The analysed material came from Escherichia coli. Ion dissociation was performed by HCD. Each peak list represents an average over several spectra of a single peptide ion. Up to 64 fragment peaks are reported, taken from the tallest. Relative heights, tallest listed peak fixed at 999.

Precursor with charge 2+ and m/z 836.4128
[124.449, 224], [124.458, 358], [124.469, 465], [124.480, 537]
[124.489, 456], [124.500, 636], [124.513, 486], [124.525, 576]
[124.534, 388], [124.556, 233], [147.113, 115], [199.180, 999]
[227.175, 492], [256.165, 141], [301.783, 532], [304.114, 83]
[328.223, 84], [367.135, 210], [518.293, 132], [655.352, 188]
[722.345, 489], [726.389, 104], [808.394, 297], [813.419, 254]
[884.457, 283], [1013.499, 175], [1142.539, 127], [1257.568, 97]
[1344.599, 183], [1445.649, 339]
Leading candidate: LITSDEEASAHNGTVK, 99%
Intensity explained: 38%; Cleavages seen: 11 of 15; Organism: Escherichia coli; Order not shown by the fragments: N12-V15
Matched peaks:
  147.113 y1
  518.293 y5
  655.352 y6
  726.389 y7
  813.419 y8
  884.457 y9
  1013.499 y10
  1142.539 y11
  1257.568 y12
  1344.599 y13
  1445.649 y14
  227.175 b2
  328.223 b3
  199.180 a2
  304.114 internal TSD